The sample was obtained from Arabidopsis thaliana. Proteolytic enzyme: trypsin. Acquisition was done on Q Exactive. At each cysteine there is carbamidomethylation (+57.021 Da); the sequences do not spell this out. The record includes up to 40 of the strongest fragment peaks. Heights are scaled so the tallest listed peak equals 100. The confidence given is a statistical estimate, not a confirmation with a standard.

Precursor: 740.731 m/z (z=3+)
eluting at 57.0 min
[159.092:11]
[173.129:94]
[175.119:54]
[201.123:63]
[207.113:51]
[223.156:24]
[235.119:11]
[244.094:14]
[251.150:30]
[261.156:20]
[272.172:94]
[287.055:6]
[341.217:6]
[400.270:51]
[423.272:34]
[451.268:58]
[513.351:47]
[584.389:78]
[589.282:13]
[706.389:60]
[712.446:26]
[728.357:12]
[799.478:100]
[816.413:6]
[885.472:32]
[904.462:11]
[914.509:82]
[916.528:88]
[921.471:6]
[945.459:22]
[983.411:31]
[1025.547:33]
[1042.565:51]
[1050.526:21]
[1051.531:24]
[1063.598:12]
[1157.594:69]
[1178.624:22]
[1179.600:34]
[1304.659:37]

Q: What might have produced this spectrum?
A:
1. TVLHPTGPLFDQDSQALKPR, 99%

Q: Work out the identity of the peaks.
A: 173.13 is a2, 175.12 is y1, 201.12 is b2, 223.16 is LH-CO internal, 235.12 is HP internal, 244.09 is DQ internal, 251.15 is LH internal, 272.17 is y2, 400.27 is y3, 423.27 is a4, 451.27 is b4, 513.35 is y4, 584.39 is y5, 706.39 is b7, 712.45 is y6, 799.48 is y7, 885.47 is y16²⁺, 914.51 is y8, 916.53 is b9, 1025.55 is y9-NH3, 1042.57 is y9, 1063.60 is b10, 1157.59 is y10, 1178.62 is b11, 1304.66 is y11

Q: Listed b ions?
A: b2, b4, b7, b9, b10 and b11.